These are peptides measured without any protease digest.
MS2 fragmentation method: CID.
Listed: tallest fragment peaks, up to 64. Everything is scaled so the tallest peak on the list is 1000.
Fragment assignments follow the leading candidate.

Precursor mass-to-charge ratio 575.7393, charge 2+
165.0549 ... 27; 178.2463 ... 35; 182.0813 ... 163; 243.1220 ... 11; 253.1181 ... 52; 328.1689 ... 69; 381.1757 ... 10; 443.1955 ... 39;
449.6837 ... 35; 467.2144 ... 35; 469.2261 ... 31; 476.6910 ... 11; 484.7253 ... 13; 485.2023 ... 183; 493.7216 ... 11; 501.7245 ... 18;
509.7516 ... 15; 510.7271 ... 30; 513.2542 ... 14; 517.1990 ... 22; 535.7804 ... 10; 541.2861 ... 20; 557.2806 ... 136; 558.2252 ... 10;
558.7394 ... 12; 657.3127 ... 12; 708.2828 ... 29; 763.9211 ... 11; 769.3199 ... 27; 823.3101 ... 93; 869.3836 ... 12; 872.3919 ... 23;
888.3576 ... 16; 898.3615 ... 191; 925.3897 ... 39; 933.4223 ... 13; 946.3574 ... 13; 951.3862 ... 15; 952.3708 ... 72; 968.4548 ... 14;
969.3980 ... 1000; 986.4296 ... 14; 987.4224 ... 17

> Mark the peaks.
| m/z | ion |
|---|---|
| 182.0813 | y1 |
| 253.1181 | y2 |
| 708.2828 | y6 |
| 823.3101 | y7 |
| 328.1689 | b3 |
| 443.1955 | b4 |
| 769.3199 | b7 |
| 898.3615 | b8 |
| 969.3980 | b9 |
| 951.3862 | b9-H2O |
| 952.3708 | b9-NH3 |

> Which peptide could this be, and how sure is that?
* MPVDPDNEAY [98%]

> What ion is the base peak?
mz=969.3980; ion=b9; description=the first 9 residues (MPVDPDNEA), charge 1+

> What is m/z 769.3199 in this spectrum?
The peak at m/z 769.3199 is the ion b7, which here means the first 7 residues (MPVDPDN), charge 1+.

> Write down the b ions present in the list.
b3, b4, b7, b8 and b9.

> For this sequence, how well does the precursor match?
Calculated m/z: 575.7397; error: -0.7 ppm.